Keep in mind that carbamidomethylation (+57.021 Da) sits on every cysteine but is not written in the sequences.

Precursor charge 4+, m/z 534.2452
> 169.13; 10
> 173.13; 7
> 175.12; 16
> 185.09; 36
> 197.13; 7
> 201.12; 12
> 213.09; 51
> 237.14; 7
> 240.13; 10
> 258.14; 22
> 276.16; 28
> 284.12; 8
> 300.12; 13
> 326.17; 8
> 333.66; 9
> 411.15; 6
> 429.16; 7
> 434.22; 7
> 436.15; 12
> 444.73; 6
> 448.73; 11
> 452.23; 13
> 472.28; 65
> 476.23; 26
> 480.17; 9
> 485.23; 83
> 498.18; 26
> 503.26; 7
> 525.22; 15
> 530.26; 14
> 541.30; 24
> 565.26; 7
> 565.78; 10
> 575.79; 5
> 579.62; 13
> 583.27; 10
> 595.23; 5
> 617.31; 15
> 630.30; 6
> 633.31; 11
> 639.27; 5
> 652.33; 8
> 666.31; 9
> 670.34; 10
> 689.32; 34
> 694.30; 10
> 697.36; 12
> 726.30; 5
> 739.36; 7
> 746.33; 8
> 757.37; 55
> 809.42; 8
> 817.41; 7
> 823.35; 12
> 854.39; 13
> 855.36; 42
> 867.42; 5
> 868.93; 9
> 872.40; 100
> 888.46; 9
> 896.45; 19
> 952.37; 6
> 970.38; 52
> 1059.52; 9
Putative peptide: HVQSMYEEAYSDYLKDR
ID confidence: 0.90
Monoisotopic mass: 2132.9473 Da
Backbone bonds with an ion: 11 of 16
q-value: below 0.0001
Protein: Tetraspanin-2 (Tspan2, Q922J6)
Location: 119-135
Observed mass: 2132.952 Da
Residues whose order the peaks leave open: Q3-S4, D12-D16
Identified fragments:
> 169.13; 10 (?)
> 173.13; 7 (?)
> 175.12; 16 (y1)
> 185.09; 36 (?)
> 197.13; 7 (?)
> 201.12; 12 (?)
> 213.09; 51 (?)
> 237.14; 7 (b2)
> 240.13; 10 (?)
> 258.14; 22 (?)
> 276.16; 28 (?)
> 284.12; 8 (?)
> 300.12; 13 (?)
> 326.17; 8 (?)
> 333.66; 9 (?)
> 411.15; 6 (?)
> 429.16; 7 (?)
> 434.22; 7 (b4-18)
> 436.15; 12 (?)
> 444.73; 6 (?)
> 448.73; 11 (y7^2)
> 452.23; 13 (b4)
> 472.28; 65 (?)
> 476.23; 26 (?)
> 480.17; 9 (?)
> 485.23; 83 (?)
> 498.18; 26 (?)
> 503.26; 7 (?)
> 525.22; 15 (?)
> 530.26; 14 (y8^2)
> 541.30; 24 (?)
> 565.26; 7 (b5-18)
> 565.78; 10 (y9^2)
> 575.79; 5 (?)
> 579.62; 13 (?)
> 583.27; 10 (b5)
> 595.23; 5 (?)
> 617.31; 15 (?)
> 630.30; 6 (y10^2)
> 633.31; 11 (?)
> 639.27; 5 (?)
> 652.33; 8 (?)
> 666.31; 9 (y16^3)
> 670.34; 10 (?)
> 689.32; 34 (?)
> 694.30; 10 (?)
> 697.36; 12 (?)
> 726.30; 5 (?)
> 739.36; 7 (?)
> 746.33; 8 (b6)
> 757.37; 55 (?)
> 809.42; 8 (y6)
> 817.41; 7 (?)
> 823.35; 12 (?)
> 854.39; 13 (?)
> 855.36; 42 (?)
> 867.42; 5 (?)
> 868.93; 9 (?)
> 872.40; 100 (?)
> 888.46; 9 (?)
> 896.45; 19 (y7)
> 952.37; 6 (?)
> 970.38; 52 (?)
> 1059.52; 9 (y8)

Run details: The sample was taken from Mus musculus. Mice were injected in the cortex or striatum with mouse alpha-synuclein preformed fibrils (PFFs) or monomeric alpha-synuclein as control to model early synucleinopathy. Phosphoproteomics of sensorimotor cortex homogenates 3 months post-injection compares PFF- versus monomer-injected animals for each injection site. Sample conditions: strain: C57; material: sensorimotor cortex homogenate; treatment: alpha-synuclein preformed fibrils; time: 3 months post-injection; extract: phosphopeptide enrichment (PolyMAC). The protein sample was treated with trypsin for digestion. The instrument was Orbitrap Fusion Lumos, and the fragmentation method was HCD.